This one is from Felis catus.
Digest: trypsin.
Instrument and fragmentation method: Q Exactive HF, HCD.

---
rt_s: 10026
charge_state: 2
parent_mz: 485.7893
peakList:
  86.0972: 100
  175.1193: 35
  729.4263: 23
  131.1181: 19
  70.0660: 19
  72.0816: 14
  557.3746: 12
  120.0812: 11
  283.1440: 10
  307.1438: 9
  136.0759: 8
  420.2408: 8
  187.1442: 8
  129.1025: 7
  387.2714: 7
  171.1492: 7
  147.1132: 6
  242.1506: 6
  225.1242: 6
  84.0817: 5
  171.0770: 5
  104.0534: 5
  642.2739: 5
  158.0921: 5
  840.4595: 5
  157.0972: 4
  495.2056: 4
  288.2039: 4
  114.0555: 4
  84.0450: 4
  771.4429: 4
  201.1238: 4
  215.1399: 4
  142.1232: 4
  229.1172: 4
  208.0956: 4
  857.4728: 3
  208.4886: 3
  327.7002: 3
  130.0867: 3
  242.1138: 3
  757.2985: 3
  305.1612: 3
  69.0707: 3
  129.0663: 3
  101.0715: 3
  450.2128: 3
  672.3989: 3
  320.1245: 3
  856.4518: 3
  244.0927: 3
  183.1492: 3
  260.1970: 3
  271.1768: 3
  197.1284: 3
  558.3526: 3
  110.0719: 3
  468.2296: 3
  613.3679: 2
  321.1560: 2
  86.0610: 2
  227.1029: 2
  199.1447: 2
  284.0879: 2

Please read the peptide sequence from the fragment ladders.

The precursor at m/z 485.7893, charge 2+, has a neutral mass of 969.564 Da.

Reading from the C-terminal end, the y series starts at water plus a proton (19.018):
y1 175.1193: +156.1015 = R
y2 288.2039: +113.0846 = L/I
y3 387.2714: +99.0675 = V
y5 557.3746: +170.1032 = tentatively A + V, or G + L/I, order unknown
y6 672.3989: +115.0243 = D
y7 729.4263: +57.0274 = G
y8 857.4728: +128.0465 = Q
Remaining mass between the last y ion and MH+: 113.10 = L/I

These singly charged ions give only part of the sequence: LQGD[170.1032]VLR. L = Leu or Ile.

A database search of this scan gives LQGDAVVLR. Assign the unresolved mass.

Gap 170.1032 -> AV (170.106)
Total: 969.561 Da calculated, 969.564 Da from the precursor.

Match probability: 0.99
Peaks accounted for: 86.0972 Imm-L/I, 175.1193 y1, 729.4263 y7, 72.0816 Imm-V, 557.3746 y5, 420.2408 y8-H2O++, 387.2714 y3, 171.1492 int. VV-CO, 242.1506 b2, 225.1242 b2-NH3, 158.0921 y1-NH3, 840.4595 y8-NH3, 288.2039 y2, 84.0450 Imm-Q-NH3, 857.4728 y8, 327.7002 y6-H2O++, 101.0715 Imm-Q, 672.3989 y6, 244.0927 int. GDA, 271.1768 a3, 199.1447 int. VV